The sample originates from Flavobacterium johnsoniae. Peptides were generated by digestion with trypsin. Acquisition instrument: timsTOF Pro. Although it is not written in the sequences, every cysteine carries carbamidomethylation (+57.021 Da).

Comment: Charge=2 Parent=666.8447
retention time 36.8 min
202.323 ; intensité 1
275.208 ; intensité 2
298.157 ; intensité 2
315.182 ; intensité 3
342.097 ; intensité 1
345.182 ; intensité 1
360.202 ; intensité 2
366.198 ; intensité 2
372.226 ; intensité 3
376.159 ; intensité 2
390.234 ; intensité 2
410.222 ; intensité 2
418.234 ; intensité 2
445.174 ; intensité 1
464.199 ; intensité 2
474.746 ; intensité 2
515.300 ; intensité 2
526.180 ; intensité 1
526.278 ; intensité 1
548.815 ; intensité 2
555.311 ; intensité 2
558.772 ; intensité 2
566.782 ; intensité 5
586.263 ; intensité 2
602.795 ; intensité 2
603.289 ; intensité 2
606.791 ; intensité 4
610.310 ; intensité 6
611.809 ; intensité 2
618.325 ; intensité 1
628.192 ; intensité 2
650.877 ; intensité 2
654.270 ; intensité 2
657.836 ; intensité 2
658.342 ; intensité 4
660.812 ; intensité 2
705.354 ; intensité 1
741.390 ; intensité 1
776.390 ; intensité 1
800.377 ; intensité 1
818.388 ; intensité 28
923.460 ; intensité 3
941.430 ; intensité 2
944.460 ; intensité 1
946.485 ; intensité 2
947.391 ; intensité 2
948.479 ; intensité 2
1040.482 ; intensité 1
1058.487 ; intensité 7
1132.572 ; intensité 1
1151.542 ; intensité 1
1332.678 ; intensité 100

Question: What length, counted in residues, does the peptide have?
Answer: 11 residues.

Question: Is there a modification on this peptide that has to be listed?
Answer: No.

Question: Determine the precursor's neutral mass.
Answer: In daltons, 1331.675, from (m/z − 1.00728) × 2.

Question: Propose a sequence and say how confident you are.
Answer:
1. LSWKPESDDKK | 0.99

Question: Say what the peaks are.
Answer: 275.208 (y2+) | 372.226 (y3-H2O+) | 390.234 (y3+) | 515.300 (b4+) | 566.782 (y9++) | 610.310 (y10++) | 657.836 (precursor-H2O++) | 658.342 (precursor-NH3++) | 741.390 (b6+) | 800.377 (y7-H2O+) | 818.388 (y7+) | 946.485 (y8+) | 1040.482 (b9-H2O+) | 1058.487 (b9+) | 1132.572 (y9+) | 1332.678 (precursor+)